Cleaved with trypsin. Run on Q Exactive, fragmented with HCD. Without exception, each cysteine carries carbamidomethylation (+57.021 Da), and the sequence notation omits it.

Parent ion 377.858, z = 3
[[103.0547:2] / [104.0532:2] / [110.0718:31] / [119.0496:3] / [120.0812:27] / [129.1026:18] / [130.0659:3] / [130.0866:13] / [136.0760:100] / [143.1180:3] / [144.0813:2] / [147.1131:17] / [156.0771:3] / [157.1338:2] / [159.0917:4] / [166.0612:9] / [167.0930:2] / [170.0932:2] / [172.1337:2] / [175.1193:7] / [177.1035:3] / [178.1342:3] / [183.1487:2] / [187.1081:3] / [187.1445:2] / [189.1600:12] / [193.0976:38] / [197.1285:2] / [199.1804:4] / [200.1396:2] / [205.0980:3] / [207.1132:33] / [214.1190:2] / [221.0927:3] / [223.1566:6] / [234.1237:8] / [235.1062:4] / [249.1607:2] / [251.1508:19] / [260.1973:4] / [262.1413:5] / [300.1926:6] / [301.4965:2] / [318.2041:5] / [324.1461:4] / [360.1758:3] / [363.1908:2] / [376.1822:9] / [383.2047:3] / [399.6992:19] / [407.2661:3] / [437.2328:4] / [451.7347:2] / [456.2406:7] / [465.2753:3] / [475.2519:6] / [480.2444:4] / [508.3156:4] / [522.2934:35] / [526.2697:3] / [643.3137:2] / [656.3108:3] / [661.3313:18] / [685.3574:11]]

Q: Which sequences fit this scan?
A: GYLHWVNDK - high

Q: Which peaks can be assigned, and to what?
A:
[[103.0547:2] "?" / [104.0532:2] "?" / [110.0718:31] "imm. H" / [119.0496:3] "?" / [120.0812:27] "?" / [129.1026:18] "y1-H2O+" / [130.0659:3] "?" / [130.0866:13] "y1-NH3+" / [136.0760:100] "imm. Y" / [143.1180:3] "?" / [144.0813:2] "?" / [147.1131:17] "y1+" / [156.0771:3] "?" / [157.1338:2] "?" / [159.0917:4] "imm. W" / [166.0612:9] "?" / [167.0930:2] "?" / [170.0932:2] "?" / [172.1337:2] "?" / [175.1193:7] "?" / [177.1035:3] "?" / [178.1342:3] "?" / [183.1487:2] "?" / [187.1081:3] "?" / [187.1445:2] "?" / [189.1600:12] "?" / [193.0976:38] "a2+" / [197.1285:2] "?" / [199.1804:4] "?" / [200.1396:2] "?" / [205.0980:3] "?" / [207.1132:33] "?" / [214.1190:2] "internal VN" / [221.0927:3] "b2+" / [223.1566:6] "internal LH-CO" / [234.1237:8] "?" / [235.1062:4] "?" / [249.1607:2] "?" / [251.1508:19] "internal LH" / [260.1973:4] "?" / [262.1413:5] "y2+" / [300.1926:6] "?" / [301.4965:2] "?" / [318.2041:5] "?" / [324.1461:4] "internal HW" / [360.1758:3] "?" / [363.1908:2] "?" / [376.1822:9] "y3+" / [383.2047:3] "?" / [399.6992:19] "y6++" / [407.2661:3] "?" / [437.2328:4] "internal LHW" / [451.7347:2] "?" / [456.2406:7] "y7++" / [465.2753:3] "?" / [475.2519:6] "y4+" / [480.2444:4] "?" / [508.3156:4] "?" / [522.2934:35] "?" / [526.2697:3] "?" / [643.3137:2] "?" / [656.3108:3] "?" / [661.3313:18] "y5+" / [685.3574:11] "?"]

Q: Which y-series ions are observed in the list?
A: y1, y2, y3, y4, y5, y6 and y7.

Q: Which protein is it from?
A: Phosphatidate phosphatase LPIN2 (LPIN2, Q92539, Homo sapiens), residues 746 to 754; number of other genes with the same peptide: 5.

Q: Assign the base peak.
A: The signal at m/z 136.0760 corresponds to imm. Y, namely the immonium ion of tyrosine.